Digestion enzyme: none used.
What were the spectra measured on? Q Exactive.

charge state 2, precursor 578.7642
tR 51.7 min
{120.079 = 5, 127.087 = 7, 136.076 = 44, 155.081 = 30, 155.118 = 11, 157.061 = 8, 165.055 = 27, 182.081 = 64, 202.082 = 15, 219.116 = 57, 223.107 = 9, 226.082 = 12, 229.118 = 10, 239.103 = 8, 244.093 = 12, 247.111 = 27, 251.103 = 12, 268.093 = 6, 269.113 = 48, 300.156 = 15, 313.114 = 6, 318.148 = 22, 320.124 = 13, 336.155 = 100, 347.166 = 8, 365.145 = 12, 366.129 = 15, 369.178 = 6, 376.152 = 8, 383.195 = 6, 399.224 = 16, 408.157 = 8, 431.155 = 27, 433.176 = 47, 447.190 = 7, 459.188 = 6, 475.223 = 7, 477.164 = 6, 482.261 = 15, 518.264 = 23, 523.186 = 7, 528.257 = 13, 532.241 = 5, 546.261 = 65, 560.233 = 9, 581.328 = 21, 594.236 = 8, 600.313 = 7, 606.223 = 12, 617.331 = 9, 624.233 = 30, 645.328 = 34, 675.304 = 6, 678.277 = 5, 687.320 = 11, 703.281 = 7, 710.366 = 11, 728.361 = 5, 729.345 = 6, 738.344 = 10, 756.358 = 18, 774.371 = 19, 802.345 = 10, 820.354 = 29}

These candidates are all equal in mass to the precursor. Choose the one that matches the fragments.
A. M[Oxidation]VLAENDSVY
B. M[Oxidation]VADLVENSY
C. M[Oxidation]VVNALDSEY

It's B: M[Oxidation]VADLVENSY. b and y ions that find a matching peak: 2 for A, 8 for B and 2 for C.

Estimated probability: 99%
Labelled peaks: y1 +Y at 182.081 | y2 +S at 269.113 | b2 +M[Oxidation]V at 247.111 | b3 +A at 318.148 | b4 +D at 433.176 | b5 +L at 546.261 | b6 +V at 645.328 | b7 +E at 774.371 | y2-H2O at 251.103 | y3-H2O at 365.145 | y3-NH3 at 366.129 | y5-NH3 at 594.236 | b4-CH4SO at 369.178 | b5-CH4SO at 482.261 | b6-CH4SO at 581.328 | b7-H2O at 756.358 | a2 at 219.116 | a5 at 518.264 | a6 at 617.331 | NS internal at 202.082 | EN-H2O internal at 226.082 | DL internal at 229.118 | EN internal at 244.093 | ADL internal at 300.156 | VADL internal at 399.224 | immonium Y at 136.076
Likely interfering peptide: M[Oxidation]PYDTPVPGY (2+, m/z 578.26): y2 at 239.103 | y3 at 336.155 | b3 at 408.157 | b4 at 523.186 | b5 at 624.233 | b7 at 820.354